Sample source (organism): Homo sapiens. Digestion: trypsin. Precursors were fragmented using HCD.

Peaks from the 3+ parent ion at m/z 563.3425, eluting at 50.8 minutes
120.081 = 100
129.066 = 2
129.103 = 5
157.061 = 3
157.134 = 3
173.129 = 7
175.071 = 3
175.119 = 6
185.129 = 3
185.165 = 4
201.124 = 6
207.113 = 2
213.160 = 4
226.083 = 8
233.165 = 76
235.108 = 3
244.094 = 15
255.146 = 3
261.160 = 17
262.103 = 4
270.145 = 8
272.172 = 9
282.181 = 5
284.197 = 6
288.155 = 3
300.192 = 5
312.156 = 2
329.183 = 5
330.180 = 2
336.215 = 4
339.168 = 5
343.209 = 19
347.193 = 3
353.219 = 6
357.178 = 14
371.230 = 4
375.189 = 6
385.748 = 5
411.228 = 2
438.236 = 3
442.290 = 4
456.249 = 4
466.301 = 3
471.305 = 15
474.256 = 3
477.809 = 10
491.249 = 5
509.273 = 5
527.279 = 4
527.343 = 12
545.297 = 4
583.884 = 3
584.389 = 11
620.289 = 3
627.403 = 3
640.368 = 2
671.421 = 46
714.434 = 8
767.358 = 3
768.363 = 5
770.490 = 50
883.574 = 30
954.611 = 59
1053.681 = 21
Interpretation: LFSSSLVAIVSLKAPR (0.99)
Elemental formula: C78H134N20O21
Precursor mass error: +1.4 ppm
Share of listed intensity explained: 86%
Bonds covered: 13 of 15
Protein's organism: Homo sapiens
Observed mass: 1687.006 Da
Residues the ladder does not order: L1-F2
Peak labels: 120.081 immonium F; 233.165 a2; 954.611 y9; 770.490 y7; 671.421 y6; 883.574 y8; 1053.681 y10; 343.209 y3; 261.160 b2; 471.305 y4; 244.094 internal SSS-H2O; 527.343 y10 2+; 584.389 y5; 477.809 y9 2+; 272.172 y2; 714.434 y14 2+; 270.145 internal SSL-H2O; 173.129 internal SL-CO; 284.197 internal LVA; 175.119 y1; 201.124 internal SL; 375.189 internal SSSL; 282.181 internal SLV-H2O; 385.748 y7 2+; 300.192 internal SLV; 336.215 y6 2+; 442.290 y8 2+; 371.230 internal SLVA; 185.165 internal LV-CO; 262.103 internal SSS; 213.160 internal LV; 627.403 y12 2+; 157.061 internal SS-H2O; 235.108 internal FS; 157.134 internal AI-CO; 185.129 internal AI; 288.155 internal SSL; 175.071 internal SS; 583.884 y11 2+; 255.146 y2-NH3; 330.180 b3-H2O; 207.113 internal FS-CO